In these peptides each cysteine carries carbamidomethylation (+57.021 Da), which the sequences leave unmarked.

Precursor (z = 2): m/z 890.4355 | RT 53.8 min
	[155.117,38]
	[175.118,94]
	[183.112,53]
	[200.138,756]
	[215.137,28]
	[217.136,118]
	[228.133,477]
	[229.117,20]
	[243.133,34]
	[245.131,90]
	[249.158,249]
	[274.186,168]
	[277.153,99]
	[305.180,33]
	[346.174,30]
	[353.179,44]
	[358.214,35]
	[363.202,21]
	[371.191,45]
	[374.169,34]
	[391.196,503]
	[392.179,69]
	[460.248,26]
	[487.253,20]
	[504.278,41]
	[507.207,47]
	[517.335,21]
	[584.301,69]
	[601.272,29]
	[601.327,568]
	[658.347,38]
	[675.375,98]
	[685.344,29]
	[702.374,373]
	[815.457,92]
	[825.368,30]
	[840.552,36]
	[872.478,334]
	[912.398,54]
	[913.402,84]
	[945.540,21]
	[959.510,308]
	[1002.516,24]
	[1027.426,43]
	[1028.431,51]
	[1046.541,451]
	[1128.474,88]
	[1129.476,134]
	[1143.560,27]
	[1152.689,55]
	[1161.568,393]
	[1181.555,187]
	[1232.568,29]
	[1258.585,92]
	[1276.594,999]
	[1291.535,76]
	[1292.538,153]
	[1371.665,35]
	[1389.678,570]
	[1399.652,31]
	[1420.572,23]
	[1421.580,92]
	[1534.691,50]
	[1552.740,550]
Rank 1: NIYIDDSSGLTPTEVR (0.99)
Theoretical neutral mass: 1778.8687 Da | Share of listed intensity explained: 79% | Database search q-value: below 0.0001 | Neutral mass: 1778.856 Da
Annotation: y1 (175.118), a2 (200.138), int. LT (215.137), b2 (228.133), int. ID (229.117), int. IY-28 (249.158), y2 (274.186), int. IY (277.153), a3 (363.202), b3-17 (374.169), b3 (391.196), int. YID (392.179), b4-17 (487.253), b4 (504.278), int. YIDD (507.207), y5-17 (584.301), y5 (601.327), y6-17 (685.344), y6 (702.374), y7 (815.457), y8 (872.478), y9 (959.510), y10 (1046.541), y11-18 (1143.560), y11 (1161.568), b12-18 (1258.585), b12 (1276.594), y13-18 (1371.665), y13 (1389.678), y14 (1552.740)

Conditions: Enzyme: trypsin. Precursors were fragmented using HCD; instrument: Orbitrap Fusion Lumos.